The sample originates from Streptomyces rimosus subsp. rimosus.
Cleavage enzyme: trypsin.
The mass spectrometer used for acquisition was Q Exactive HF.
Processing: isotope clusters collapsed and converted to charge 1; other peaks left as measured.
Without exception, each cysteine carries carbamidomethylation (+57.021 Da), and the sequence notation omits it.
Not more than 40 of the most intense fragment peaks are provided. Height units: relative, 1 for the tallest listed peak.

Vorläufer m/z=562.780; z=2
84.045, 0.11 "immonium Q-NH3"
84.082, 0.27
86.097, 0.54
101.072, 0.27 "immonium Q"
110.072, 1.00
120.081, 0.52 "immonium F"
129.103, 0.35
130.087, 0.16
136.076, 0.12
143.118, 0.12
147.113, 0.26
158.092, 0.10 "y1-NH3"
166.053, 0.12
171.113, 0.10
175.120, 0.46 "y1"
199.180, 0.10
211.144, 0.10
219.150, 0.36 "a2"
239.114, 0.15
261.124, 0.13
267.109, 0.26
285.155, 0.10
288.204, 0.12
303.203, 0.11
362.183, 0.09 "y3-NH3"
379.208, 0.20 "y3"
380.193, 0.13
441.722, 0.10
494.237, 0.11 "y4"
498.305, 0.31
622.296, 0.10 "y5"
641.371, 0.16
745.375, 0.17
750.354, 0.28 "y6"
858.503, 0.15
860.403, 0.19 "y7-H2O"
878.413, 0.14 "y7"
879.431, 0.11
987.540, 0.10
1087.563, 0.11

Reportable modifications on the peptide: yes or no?
No modifications to list.

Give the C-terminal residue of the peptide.
It is arginine (R).

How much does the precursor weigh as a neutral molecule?
The calculation (m/z − 1.00728) × 2 returns 1123.545 Da.

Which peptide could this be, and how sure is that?
VFQQQDFGR, probability 0.99

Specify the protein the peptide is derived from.
Inner membrane ABC transporter permease protein YcjP (ycjP2, A0ABY3Z5X6), residues 74 to 82.

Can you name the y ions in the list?
y1, y3, y4, y5, y6 and y7.